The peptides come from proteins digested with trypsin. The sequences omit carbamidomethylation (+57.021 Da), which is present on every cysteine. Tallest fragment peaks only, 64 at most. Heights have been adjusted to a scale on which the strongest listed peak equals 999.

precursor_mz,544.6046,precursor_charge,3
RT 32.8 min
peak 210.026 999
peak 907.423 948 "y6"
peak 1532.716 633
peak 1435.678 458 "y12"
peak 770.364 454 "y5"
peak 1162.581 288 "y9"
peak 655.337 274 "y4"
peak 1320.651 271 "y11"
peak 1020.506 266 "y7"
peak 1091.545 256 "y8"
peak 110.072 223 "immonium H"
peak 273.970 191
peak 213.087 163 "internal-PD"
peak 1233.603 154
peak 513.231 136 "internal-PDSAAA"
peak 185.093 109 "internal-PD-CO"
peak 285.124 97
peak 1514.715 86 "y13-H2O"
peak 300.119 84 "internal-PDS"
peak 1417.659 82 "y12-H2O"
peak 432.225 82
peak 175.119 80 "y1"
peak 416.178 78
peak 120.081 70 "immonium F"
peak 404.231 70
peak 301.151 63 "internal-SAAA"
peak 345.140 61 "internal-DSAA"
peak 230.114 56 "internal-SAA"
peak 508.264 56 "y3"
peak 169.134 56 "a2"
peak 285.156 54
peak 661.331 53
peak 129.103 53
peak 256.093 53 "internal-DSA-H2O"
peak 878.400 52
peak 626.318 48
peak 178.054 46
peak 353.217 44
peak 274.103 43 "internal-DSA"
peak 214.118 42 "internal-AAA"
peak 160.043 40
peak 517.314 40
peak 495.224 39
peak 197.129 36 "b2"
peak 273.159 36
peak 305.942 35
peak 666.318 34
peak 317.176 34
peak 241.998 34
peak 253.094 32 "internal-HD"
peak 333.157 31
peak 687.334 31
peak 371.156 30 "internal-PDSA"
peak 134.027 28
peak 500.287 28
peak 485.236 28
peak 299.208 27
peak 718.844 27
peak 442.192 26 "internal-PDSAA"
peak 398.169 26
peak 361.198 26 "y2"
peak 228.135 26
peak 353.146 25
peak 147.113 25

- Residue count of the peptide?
  14 residues in total.

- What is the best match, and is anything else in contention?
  {"VPDSAAAIHDFFWR": "99%"}

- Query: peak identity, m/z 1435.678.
  m/z 1435.678 represents y12, namely the last 12 residues (DSAAAIHDFFWR), charge 1+.

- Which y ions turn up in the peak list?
  y1, y2, y3, y4, y5, y6, y7, y8, y9, y11 and y12.